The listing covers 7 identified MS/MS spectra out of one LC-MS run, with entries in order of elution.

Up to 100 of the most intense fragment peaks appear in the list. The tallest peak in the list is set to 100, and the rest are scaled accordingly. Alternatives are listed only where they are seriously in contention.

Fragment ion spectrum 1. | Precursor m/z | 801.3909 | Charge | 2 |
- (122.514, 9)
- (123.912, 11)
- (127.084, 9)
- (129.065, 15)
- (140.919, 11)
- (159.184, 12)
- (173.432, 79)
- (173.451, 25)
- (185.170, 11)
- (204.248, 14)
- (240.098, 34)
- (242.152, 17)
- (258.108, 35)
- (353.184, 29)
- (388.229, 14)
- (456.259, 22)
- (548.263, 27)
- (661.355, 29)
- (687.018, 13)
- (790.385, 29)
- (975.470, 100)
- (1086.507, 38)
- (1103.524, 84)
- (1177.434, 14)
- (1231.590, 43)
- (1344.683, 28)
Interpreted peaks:
y3 +NVR: 388.229
y4 +C[+57.0215]: 548.263
y5 +L: 661.355
y6 +E: 790.385
y8 +GQ: 975.470
y9 +Q: 1103.524
y10 +Q: 1231.590
y11 +L: 1344.683
b2 +EQ: 258.108
y9-17: 1086.507
b2-18: 240.098
b3-18: 353.184
QL internal: 242.152
Putative peptide: EQLQQGQELC[+57.0215]NVR
Posterior probability: 99%
Mass error: +2.8 ppm | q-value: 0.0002 | Protein's organism: Mus musculus

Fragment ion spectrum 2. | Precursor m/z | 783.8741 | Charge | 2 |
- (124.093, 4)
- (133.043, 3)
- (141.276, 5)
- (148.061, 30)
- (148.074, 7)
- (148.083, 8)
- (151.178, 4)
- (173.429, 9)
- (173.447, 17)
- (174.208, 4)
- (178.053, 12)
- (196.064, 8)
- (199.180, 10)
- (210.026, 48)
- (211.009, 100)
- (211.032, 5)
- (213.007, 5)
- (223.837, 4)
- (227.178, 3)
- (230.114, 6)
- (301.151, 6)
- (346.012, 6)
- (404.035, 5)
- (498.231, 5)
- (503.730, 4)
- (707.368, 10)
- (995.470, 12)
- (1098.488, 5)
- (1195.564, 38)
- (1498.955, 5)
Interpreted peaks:
y10: 1098.488
y11 +P: 1195.564
b3 +SAA: 230.114
b4 +A: 301.151
Putative peptide: SAAAAPGSEVSFTESR
Posterior probability: 90%
Mass error: +0.9 ppm | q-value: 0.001 | Protein's organism: Mus musculus

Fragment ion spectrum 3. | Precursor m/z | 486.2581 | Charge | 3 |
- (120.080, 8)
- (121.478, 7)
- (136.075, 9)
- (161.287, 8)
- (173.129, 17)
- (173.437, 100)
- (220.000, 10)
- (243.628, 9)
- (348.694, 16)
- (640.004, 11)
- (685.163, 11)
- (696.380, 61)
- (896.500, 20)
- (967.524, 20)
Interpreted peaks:
y4^2: 243.628
y6 +PL: 696.380
y6^2: 348.694
y8 +SI: 896.500
y9 +A: 967.524
a2: 173.129
Putative peptide: LSSAMASIPLHSSR
Posterior probability: 90%
Mass error: +1.4 ppm | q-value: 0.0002 | Protein's organism: Mus musculus

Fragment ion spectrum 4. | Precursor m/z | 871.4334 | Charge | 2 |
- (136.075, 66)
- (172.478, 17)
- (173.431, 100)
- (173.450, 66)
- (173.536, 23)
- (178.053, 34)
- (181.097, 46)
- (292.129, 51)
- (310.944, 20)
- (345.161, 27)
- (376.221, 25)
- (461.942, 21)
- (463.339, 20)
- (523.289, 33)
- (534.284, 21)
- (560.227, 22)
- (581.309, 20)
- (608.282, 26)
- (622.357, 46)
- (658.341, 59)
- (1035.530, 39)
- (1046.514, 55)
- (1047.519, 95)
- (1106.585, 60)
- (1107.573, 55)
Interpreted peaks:
y3 +TQK: 376.221
y4 +F: 523.289
y5 +V: 622.357
y10: 1106.585
b2 +YQ: 292.129
C[+57.0215]AL internal: 345.161
immonium Y: 136.075
Putative peptide: YQC[+57.0215]ALAADQVVFTQK
Posterior probability: 90%
Mass error: +1.0 ppm | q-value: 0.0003 | Protein's organism: Mus musculus

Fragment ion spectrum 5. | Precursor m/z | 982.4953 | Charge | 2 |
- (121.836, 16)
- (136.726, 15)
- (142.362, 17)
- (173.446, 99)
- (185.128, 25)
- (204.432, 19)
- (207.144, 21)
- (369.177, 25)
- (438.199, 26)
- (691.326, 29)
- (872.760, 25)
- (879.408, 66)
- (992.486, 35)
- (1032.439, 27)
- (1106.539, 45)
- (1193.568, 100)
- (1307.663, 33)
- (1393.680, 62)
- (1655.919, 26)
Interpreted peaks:
y6: 691.326
y8 +ST: 879.408
y9 +L: 992.486
y10 +N: 1106.539
y11 +S: 1193.568
y13 +SL: 1393.680
b2 +AL: 185.128
Putative peptide: ALADTVSLSNLSTAQDTEK
Posterior probability: 90%
Mass error: +0.7 ppm | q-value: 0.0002 | Protein's organism: Mus musculus

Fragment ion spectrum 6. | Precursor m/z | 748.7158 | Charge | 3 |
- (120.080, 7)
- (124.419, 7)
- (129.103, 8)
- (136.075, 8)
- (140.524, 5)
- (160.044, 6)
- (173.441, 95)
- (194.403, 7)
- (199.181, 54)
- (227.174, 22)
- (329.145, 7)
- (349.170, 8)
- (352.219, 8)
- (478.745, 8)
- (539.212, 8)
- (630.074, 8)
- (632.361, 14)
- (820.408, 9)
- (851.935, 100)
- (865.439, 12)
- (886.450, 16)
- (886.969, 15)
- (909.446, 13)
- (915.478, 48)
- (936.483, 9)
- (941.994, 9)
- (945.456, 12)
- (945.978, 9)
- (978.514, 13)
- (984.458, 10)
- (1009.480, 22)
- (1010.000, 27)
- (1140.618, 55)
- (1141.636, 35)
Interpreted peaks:
y5: 632.361
y8 +PAD: 915.478
y10 +PK: 1140.618
y16^2: 851.935
y17^2 +D: 909.446
y19^2 +EA: 1009.480
b2 +LL: 227.174
a2: 199.181
PSGS internal: 329.145
immonium F: 120.080
Putative peptide: LLEADPSGSSFPKPADC[+57.0215]LLAR
Posterior probability: 90%
Mass error: -0.0 ppm | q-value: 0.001 | Protein's organism: Mus musculus

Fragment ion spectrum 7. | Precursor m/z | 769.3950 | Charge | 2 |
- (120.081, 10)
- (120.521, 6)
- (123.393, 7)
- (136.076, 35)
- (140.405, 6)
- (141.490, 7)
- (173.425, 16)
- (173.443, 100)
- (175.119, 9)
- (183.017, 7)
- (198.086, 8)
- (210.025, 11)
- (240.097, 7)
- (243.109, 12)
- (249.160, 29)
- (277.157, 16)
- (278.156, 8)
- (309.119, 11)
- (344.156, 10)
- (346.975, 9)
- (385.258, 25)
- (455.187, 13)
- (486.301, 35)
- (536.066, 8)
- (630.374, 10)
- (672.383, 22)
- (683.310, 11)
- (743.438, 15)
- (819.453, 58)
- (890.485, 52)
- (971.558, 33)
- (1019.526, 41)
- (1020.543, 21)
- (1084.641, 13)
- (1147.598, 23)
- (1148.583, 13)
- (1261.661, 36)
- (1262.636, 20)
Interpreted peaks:
y1 +R: 175.119
y3 +PL: 385.258
y4 +T: 486.301
y5 +W: 672.383
y6 +F: 819.453
y7 +A: 890.485
y8 +E: 1019.526
y9 +Q: 1147.598
b2 +LY: 277.157
a2: 249.160
NQ internal: 243.109
immonium F: 120.081
immonium Y: 136.076
Putative peptide: LYNQEAFWTPLR
Posterior probability: 99%
Mass error: +1.9 ppm | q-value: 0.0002 | Protein's organism: Mus musculus

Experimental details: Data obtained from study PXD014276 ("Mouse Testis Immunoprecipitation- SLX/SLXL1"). Biological source: Mus musculus. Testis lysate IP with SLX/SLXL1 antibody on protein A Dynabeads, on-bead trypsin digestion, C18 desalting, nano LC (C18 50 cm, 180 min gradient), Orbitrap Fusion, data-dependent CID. Recorded for this sample: material: testis lysate; treatment: SLX/SLXL1 antibody immunoprecipitation. The peptides result from digestion with trypsin. Peptide fragmentation: HCD.